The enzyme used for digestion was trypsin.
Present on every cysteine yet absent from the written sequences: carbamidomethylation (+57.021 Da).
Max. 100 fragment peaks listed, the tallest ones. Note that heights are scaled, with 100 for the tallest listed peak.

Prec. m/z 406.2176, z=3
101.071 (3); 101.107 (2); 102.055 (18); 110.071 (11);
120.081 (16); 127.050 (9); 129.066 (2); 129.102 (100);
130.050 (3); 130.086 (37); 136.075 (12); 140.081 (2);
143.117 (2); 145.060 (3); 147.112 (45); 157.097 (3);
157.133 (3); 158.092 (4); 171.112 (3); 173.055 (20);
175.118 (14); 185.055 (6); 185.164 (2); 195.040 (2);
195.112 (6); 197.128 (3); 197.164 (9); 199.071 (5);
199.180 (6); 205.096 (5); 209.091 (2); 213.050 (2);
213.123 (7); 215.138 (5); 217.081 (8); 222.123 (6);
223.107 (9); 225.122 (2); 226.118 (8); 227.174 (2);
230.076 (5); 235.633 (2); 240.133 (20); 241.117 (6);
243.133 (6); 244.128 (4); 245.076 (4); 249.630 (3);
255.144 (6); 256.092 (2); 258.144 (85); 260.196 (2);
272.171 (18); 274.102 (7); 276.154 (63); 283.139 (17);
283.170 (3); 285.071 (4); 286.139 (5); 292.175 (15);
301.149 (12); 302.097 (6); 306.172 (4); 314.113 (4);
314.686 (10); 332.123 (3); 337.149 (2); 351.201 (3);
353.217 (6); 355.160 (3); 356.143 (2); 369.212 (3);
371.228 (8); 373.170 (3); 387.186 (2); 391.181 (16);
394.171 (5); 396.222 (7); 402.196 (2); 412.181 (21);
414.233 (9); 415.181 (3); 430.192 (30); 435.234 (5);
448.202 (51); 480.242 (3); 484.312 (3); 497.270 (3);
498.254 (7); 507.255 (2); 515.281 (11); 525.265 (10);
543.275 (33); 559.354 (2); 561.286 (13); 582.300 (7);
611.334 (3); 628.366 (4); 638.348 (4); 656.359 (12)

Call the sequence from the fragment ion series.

From precursor m/z 406.2176 and charge 3+, the neutral mass comes to 1215.631 Da.

y ladder (C-terminus first), start = water + proton (19.018):
y1 147.112: +128.094 = K
y2 276.154: +129.042 = E
y3 391.181: +115.027 = possibly D
y4 448.202: +57.021 = G
y5 561.286: +113.084 = L/I
Interval from the last y ion to the full peptide (MH+): 655.35 = an unread stretch

b series, read from the N-terminus, beginning at a proton (1.007):
b2 173.055: +172.048 = maybe D + G; order not shown
b3 301.149: +128.094 = K
b4 430.192: +129.043 = E
b5 543.275: +113.083 = L/I
b6 656.359: +113.084 = L/I

Together the steps give [172.048]KELLLG[115.027]EK, with each open stretch written as its mass. Any L could be I.

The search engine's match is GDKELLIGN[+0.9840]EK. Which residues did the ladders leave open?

GD weighs 172.048, for the gap of 172.048.
N[+0.9840] weighs 115.027, for the gap of 115.027.
Calculated mass 1215.635 Da; observed 1215.631 Da.

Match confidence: high
Identified fragments: 129.102 (y1-H2O), 258.144 (y2-H2O), 276.154 (y2), 448.202 (y4), 147.112 (y1), 130.086 (y1-NH3), 543.275 (b5), 430.192 (b4), 412.181 (b4-H2O), 173.055 (b2), 102.055 (imm(E)), 283.139 (b3-H2O), 391.181 (y3), 561.286 (y5), 301.149 (b3), 656.359 (b6), 515.281 (a5), 525.265 (b5-H2O), 371.228 (KEL internal), 217.081 (N[+0.9840]E-CO internal), 302.097 (GN[+0.9840]E internal), 199.180 (LL-CO internal), 243.133 (EL internal), 353.217 (KEL-H2O internal), 286.139 (IGN[+0.9840] internal), 215.138 (EL-CO internal), 244.128 (DK internal), 638.348 (b6-H2O), 306.172 (y8+++), 628.366 (a6), 245.076 (N[+0.9840]E internal), 171.112 (IG internal), 373.170 (y3-H2O), 145.060 (a2), 415.181 (IGN[+0.9840]E internal), 484.312 (KELL internal), 143.117 (IG-CO internal), 402.196 (a4), 101.107 (imm(K)), 225.122 (EL-H2O internal), 227.174 (LL internal)